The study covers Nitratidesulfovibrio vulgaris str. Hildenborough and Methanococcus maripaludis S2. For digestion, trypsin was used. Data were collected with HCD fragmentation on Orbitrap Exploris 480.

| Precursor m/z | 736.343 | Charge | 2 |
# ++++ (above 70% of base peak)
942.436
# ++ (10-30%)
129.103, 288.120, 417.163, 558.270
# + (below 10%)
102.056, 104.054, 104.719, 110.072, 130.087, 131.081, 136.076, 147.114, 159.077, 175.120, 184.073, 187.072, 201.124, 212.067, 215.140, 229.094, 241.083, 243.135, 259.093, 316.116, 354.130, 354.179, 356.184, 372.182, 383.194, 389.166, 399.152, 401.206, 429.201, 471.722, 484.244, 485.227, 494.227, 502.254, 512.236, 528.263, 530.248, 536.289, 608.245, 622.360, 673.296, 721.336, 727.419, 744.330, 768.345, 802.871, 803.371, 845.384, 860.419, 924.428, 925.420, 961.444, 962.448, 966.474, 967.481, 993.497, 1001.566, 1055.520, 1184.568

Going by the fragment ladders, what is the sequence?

A precursor at m/z 736.343 with charge 2+ means a neutral mass of 1470.671 Da.

y-ion series, C-terminus onward, starting at 19.018 (water plus a proton):
y1 175.120: +156.102 = R
y 558.270: +383.150 = an unresolved gap
y 673.296: +115.026 = D
y 744.330: +71.034 = A
y 845.384: +101.054 = T
y 942.436: +97.052 = P
y 1055.520: +113.084 = L/I
y 1184.568: +129.048 = E
Final y -> MH+: 287.11 = tentatively T + W, order unknown

b ions read from the N-terminal end; the starting point is a proton (1.007):
b2 159.077: +158.070 = tentatively A + S, or G + T, order unknown
b3 288.120: +129.043 = E
b4 417.163: +129.043 = E
b5 530.248: +113.085 = L/I

Partial sequence: {158.070}EELPTAD{383.150}R. Leu and Ile weigh the same, so both are written L.

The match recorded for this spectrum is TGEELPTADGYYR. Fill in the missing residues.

The gap of 158.070 is TG, calculated 158.069.
The gap of 383.150 is GYY, calculated 383.148.
The peptide's calculated mass is 1470.663 Da.

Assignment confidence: 99%
Annotation: imm E = 102.056, a2 = 131.081, imm Y = 136.076, b2 = 159.077, y1 = 175.120, internal-GE = 187.072, internal-EL-CO = 215.140, internal-EE-H2O = 241.083, internal-EL = 243.135, internal-EE = 259.093, b3 = 288.120, internal-GEE = 316.116, a4 = 389.166, b4-H2O = 399.152, b4 = 417.163, internal-GEEL = 429.201, y8++ = 471.722, a5 = 502.254, b5-H2O = 512.236, y9++ = 528.263, b5 = 530.248, y4 = 558.270, y5 = 673.296, y6 = 744.330, y7 = 845.384, y8-H2O = 924.428, y8 = 942.436, y9 = 1055.520, y10 = 1184.568